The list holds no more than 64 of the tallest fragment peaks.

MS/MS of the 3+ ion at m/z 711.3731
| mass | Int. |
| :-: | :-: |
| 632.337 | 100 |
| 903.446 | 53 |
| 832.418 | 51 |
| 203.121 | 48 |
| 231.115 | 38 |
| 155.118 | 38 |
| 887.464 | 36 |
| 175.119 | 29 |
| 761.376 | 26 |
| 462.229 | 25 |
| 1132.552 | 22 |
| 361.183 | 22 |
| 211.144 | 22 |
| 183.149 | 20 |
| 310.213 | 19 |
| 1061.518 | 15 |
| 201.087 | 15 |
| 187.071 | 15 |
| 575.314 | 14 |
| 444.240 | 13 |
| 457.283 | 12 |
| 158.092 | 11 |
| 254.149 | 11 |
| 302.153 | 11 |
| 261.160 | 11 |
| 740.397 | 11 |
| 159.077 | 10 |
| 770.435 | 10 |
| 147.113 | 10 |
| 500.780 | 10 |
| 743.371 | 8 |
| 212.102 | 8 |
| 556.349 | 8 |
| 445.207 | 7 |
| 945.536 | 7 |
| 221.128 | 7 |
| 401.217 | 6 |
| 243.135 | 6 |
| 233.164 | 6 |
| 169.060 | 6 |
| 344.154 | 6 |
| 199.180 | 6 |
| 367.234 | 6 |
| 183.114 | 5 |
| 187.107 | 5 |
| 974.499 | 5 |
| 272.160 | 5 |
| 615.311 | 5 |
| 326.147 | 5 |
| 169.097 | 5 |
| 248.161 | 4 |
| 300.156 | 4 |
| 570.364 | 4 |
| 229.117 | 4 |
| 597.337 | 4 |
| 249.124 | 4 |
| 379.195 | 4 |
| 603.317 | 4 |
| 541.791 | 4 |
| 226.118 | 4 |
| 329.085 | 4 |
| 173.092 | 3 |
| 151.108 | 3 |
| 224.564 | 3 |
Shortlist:
  VMAEPIVFLASAAAEGITGER: 99%
Elemental formula: C94H154N24O30S; Error: -0.4 ppm; Share of listed intensity explained: 78%; Source protein: Short chain dehydrogenase family protein (BG04_540, A0A0B6A9S6); Protein positions: 225-245; Protein's organism: Priestia megaterium
Fragment assignments: y1-17 = 158.092 | internal AS = 159.077 | internal EG-18 = 169.060 | internal AE-28 = 173.092 | y1 = 175.119 | internal PI-28 = 183.149 | internal EG = 187.071 | internal AE = 201.087 | a2 = 203.121 | internal PI = 211.144 | b2 = 231.115 | internal FL-28 = 233.164 | internal LAS-18 = 254.149 | internal FL = 261.160 | internal LAS = 272.160 | internal EGI = 300.156 | b3 = 302.153 | internal PIV = 310.213 | y3-17 = 344.154 | y3 = 361.183 | y4-17 = 445.207 | internal PIVF = 457.283 | y4 = 462.229 | internal PIVFL = 570.364 | y5 = 575.314 | y6-17 = 615.311 | y6 = 632.337 | b7 = 740.397 | y7-18 = 743.371 | y7 = 761.376 | y8 = 832.418 | b8 = 887.464 | y9 = 903.446 | y10 = 974.499 | y11 = 1061.518 | y12 = 1132.552

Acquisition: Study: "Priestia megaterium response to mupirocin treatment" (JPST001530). The sample was prepared from Priestia megaterium NBRC 15308 = ATCC 14581. Experimental condition: strain: NBRC 15308 (ATCC 14581). Digestion of the proteins employed trypsin. Acquisition instrument: Q Exactive.